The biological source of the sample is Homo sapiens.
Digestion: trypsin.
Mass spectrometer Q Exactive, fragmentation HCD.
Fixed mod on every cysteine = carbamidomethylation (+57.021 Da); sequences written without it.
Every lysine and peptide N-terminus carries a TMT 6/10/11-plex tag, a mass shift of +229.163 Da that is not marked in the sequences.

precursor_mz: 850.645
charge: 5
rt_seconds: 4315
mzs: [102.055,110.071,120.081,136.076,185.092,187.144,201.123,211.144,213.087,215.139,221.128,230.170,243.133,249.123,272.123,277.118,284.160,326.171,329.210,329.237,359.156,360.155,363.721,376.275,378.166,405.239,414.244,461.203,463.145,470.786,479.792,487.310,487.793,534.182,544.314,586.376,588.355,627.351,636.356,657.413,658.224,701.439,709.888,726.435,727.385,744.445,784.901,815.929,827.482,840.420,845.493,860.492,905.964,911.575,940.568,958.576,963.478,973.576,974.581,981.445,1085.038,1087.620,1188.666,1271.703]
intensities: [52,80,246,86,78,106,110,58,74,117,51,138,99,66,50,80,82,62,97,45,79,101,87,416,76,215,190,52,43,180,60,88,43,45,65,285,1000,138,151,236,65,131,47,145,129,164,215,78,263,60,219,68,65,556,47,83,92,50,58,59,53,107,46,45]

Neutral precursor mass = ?
By the relation M = (m/z − 1.00728) × 5, M is 4248.189 Da.

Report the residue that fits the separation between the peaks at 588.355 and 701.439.
A gap of 113.084 fits leucine or isoleucine (L/I), residue mass 113.084.

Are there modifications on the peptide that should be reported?
Yes, the peptide bears deamidation on N25.

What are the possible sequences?
VASVASTLETTFETISTLSGVDLEN(+0.98)GTCSHPLIPDK
Match confidence: probable

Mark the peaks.
102.055 [imm E], 110.071 [imm H], 120.081 [imm F], 185.092 [PD-CO internal], 187.144 [TL-CO internal], 201.123 [IS internal], 211.144 [PL internal], 213.087 [PD internal], 215.139 [TL internal], 221.128 [TF-CO internal], 230.170 [tag ion], 243.133 [LE internal], 249.123 [TF internal], 272.123 [GVD internal], 277.118 [FE internal], 326.171 [IPD internal], 329.237 [b1], 359.156 [SGVD internal], 360.155 [TFE-H2O internal], 376.275 [y1], 378.166 [TFE internal], 487.310 [b3], 586.376 [b4], 588.355 [y3], 657.413 [b5], 701.439 [y4], 726.435 [b6-H2O], 727.385 [y11++], 744.445 [b6], 784.901 [y12++], 827.482 [b7-H2O], 840.420 [y13-H2O++], 845.493 [b7], 905.964 [y14++], 911.575 [y6], 940.568 [b8-H2O], 958.576 [b8], 963.478 [y15++], 1085.038 [y18++], 1087.620 [b9], 1188.666 [b10], 1271.703 [b11-H2O]

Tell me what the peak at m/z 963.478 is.
What appears at m/z 963.478 is y15++, namely the last 15 residues (DLENGTCSHPLIPDK), charge 2+.

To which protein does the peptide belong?
Isoleucine--tRNA ligase, mitochondrial (IARS2, Q9NSE4), residues 337 to 372.